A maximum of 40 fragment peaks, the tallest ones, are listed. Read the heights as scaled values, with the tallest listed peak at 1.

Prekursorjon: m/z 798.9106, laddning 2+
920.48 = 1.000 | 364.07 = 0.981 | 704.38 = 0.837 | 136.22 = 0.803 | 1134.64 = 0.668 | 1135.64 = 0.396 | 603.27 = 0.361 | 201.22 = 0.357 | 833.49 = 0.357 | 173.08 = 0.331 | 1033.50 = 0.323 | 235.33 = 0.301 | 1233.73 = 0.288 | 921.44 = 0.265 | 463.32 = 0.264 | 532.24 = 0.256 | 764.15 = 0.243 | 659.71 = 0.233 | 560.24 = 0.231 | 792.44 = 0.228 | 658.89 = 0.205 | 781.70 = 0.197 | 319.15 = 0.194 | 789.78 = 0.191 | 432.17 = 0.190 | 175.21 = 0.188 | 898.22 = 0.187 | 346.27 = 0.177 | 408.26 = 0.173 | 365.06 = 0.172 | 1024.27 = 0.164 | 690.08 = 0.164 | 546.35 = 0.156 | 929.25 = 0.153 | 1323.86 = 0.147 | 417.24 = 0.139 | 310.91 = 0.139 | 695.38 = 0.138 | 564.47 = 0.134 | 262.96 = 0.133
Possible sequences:
1. SLYVTLSETADELR: confident, 99%
PTMs: none
Formula: C69H113N17O26
Calculated monoisotopic mass: 1595.8043 Da
Precursor error: +1.5 ppm
Share of listed intensity explained: 74%
Bond coverage: 11 of 13
Residues the ladder does not order: S1-L2, E12-L13
Assigned peaks:
mz,ion
136.22,imm. Y
173.08,a2
175.21,y1
201.22,b2
346.27,b3-18
364.07,b3
365.06,b3 M+1
408.26,y7-18(2+)
417.24,y3
463.32,b4
532.24,y4
546.35,b5-18
564.47,b5
603.27,y5
690.08,y12-18(2+)
704.38,y6
789.78,parent-18(2+)
833.49,y7
920.48,y8
921.44,y8 M+1
1033.50,y9
1134.64,y10
1135.64,y10 M+1
1233.73,y11

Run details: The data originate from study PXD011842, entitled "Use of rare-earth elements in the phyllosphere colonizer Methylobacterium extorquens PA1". Sample source (organism): Methylorubrum extorquens PA1. Experimental condition: strain: PA1; material: bacterial cells; setting: in planta (Arabidopsis thaliana phyllosphere). Digestion was done with trypsin. Peptides were fragmented with HCD and the spectra were recorded on Orbitrap Fusion. Fragment m/z values are accurate only to about 0.5.